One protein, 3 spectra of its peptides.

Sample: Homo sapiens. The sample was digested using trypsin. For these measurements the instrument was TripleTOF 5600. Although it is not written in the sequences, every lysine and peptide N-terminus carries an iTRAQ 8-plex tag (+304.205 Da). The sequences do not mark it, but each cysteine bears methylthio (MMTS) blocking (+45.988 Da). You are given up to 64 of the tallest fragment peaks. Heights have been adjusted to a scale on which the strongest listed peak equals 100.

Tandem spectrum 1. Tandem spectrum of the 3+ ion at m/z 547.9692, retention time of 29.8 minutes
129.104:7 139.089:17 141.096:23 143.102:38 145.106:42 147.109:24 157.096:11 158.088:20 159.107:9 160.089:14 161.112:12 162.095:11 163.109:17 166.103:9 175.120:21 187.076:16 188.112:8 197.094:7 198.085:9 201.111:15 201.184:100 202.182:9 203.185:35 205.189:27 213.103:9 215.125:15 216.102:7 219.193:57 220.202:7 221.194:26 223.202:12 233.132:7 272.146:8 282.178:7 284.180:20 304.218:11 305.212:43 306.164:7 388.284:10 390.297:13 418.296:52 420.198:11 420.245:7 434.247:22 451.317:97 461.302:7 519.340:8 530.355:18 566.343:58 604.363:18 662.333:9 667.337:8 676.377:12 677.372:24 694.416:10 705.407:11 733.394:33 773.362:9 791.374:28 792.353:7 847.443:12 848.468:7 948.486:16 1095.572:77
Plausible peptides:
1. LEGENTQDK 0.99
Fragment annotation:
451.32,y1
566.34,y2
694.42,y3
1095.57,y7
418.30,b1
604.36,b3
733.39,b4
847.44,b5
948.49,b6
677.37,y3-NH3
390.30,a1
519.34,a2
705.41,a4
305.21,tag ion

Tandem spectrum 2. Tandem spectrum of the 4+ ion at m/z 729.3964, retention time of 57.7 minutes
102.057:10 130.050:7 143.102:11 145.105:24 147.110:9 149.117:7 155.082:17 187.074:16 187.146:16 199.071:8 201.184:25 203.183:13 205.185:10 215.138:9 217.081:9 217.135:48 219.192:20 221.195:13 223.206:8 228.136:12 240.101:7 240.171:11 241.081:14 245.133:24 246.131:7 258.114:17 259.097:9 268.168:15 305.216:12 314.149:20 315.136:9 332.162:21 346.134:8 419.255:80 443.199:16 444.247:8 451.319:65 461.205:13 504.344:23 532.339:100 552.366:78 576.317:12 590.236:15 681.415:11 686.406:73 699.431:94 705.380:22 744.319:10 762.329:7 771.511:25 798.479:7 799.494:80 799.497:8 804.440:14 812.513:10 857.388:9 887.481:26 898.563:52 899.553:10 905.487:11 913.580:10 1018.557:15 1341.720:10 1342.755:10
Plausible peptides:
1. NLPGLVQEGEPFSEEATLFTK 0.99
Fragment annotation:
451.32,y1
552.37,y2
699.43,y3
812.51,y4
913.58,y5
419.26,b1
532.34,b2
686.41,b4
799.50,b5
898.56,b6
1341.72,b10
268.17,y2-NH3 2+
681.42,y3-H2O
504.34,a2
155.08,internal-PG
199.07,internal-SE-H2O
215.14,internal-TL
217.08,internal-SE
228.14,internal-VQ
314.15,internal-PFS-H2O
332.16,internal-PFS
461.21,internal-EPFS

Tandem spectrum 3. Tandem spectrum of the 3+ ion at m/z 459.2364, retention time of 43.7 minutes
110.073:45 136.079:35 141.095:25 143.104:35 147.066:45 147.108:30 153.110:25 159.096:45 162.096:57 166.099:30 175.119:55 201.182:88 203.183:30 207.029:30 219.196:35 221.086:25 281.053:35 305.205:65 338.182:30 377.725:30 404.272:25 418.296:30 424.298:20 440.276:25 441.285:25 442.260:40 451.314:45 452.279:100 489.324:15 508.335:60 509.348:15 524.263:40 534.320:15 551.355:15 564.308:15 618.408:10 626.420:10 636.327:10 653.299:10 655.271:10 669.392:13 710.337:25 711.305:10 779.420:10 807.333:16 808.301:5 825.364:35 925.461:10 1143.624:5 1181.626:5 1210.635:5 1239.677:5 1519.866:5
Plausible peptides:
1. FVDGEWYR 0.99
Fragment annotation:
175.12,y1
338.18,y2
524.26,y3
653.30,y4
710.34,y5
825.36,y6
452.28,b1
551.36,b2
807.33,y6-H2O
136.08,immonium Y

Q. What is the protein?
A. Staphylococcal nuclease domain-containing protein 1 (SND1, Q7KZF4).

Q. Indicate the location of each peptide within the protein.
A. LEGENTQDK (378-386), NLPGLVQEGEPFSEEATLFTK (566-586), FVDGEWYR (740-747).

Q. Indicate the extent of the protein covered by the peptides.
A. Residues covered: 38; residues in the protein: 910; coverage: 4%.